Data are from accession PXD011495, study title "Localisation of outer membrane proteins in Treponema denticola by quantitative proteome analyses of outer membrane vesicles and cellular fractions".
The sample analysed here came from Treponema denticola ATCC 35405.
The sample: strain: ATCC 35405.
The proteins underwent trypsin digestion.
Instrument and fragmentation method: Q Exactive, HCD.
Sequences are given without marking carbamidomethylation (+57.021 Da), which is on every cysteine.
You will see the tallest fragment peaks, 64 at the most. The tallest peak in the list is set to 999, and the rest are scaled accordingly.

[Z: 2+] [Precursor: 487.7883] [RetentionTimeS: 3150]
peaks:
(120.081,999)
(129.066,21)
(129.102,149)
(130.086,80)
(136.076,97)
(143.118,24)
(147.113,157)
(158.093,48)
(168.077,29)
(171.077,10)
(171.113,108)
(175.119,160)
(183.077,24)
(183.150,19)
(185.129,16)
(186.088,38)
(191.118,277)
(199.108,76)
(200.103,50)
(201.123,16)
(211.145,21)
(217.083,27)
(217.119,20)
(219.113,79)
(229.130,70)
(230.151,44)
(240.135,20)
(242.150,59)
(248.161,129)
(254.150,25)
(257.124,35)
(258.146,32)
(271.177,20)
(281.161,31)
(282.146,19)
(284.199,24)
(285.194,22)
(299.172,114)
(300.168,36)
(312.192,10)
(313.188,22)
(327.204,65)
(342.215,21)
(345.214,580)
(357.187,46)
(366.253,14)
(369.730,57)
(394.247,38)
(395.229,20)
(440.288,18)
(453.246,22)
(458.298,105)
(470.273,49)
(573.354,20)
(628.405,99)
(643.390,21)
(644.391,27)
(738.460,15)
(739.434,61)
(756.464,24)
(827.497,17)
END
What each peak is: 147.11: y1+ +K | 248.16: y2+ +T | 345.21: y3+ +P | 458.30: y4+ +L | 628.41: y6+ +GI | 756.46: y7+ +Q | 827.50: y8+ +A | 219.11: b2+ +FA | 129.10: y1-H2O+ | 130.09: y1-NH3+ | 230.15: y2-H2O+ | 327.20: y3-H2O+ | 440.29: y4-H2O+ | 739.43: y7-NH3+ | 369.73: y7-H2O++ | 191.12: a2+ | 143.12: int GI-CO | 158.09: int QG-CO | 171.11: int GI | 183.15: int LP-CO | 186.09: int QG | 199.11: int PT | 200.10: int AQ | 211.15: int LP | 257.12: int AQG | 284.20: int GIL | 299.17: int QGI | 312.19: int LPT | 120.08: imm(F)
Match: FAQGILPTK (confidence 0.99)
Modifications: none
Mass error: +2.4 ppm
Matched intensity: 77%
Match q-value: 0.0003
Protein: biotin carboxylase (accC, Q73Q53)
Protein's organism: Treponema denticola
Neutral mass: 973.562 Da